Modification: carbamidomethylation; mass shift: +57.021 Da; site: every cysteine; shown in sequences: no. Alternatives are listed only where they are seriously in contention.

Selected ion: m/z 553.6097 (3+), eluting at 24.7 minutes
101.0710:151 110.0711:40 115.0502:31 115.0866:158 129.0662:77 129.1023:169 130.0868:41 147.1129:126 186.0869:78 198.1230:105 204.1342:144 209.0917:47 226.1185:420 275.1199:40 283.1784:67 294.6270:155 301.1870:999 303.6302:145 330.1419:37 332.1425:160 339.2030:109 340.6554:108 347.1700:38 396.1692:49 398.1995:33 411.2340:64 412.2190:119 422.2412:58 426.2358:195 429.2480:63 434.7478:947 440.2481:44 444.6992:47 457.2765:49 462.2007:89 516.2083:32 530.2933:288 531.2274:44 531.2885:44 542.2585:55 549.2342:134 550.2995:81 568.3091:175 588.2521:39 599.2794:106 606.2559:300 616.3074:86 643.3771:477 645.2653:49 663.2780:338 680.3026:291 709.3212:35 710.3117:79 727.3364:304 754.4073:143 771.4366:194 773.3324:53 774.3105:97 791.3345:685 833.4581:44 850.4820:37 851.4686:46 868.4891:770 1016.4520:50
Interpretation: KM[Oxidation]ADSGGQPQLTQPGK
Confidence: 0.99
Alternative assignments: none
Chemical formula: C68H115N21O25S
Precursor mass error: -1.3 ppm
Matched intensity: 87%
Bond coverage: 12 of 15
From protein: Protein NDRG2 (NDRG2, Q9UN36)
Protein's organism: Homo sapiens
Precursor neutral mass: 1657.807 Da
Stretches of unproven order: K1-D4
Assigned peaks: y1 +K (147.1129), y2 +G (204.1342), y3 +P (301.1870), y4 +Q (429.2480), y5 +T (530.2933), y6 +L (643.3771), y7 +Q (771.4366), y8 +P (868.4891), y8(2+) (434.7478), b4 (462.2007), b5 +S (549.2342), b5(2+) (275.1199), b6 +G (606.2559), b6(2+) (303.6302), b7 +G (663.2780), b7(2+) (332.1425), b8 +Q (791.3345), b8(2+) (396.1692), b9(2+) +P (444.6992), b10 +Q (1016.4520), y1-18 (129.1023), y1-17 (130.0868), y3-18 (283.1784), y4-18 (411.2340), y4-17 (412.2190), y7-17 (754.4073), y8-18 (850.4820), y8-17 (851.4686), y8-17(2+) (426.2358), b5-18 (531.2274), b6-64 (542.2585), b6-18(2+) (294.6270), b7-64 (599.2794), b7-18 (645.2653), b8-64 (727.3364), b8-18 (773.3324), b8-17 (774.3105), int(GG) (115.0502), int(GQ) (186.0869), int(QP-28) (198.1230), int(QP) (226.1185), int(SGGQ) (330.1419), int(PQL) (339.2030), int(PQLT) (440.2481), int(PQLTQ) (568.3091), imm. Q (101.0710)

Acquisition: Species: Homo sapiens. Ion dissociation was performed by HCD.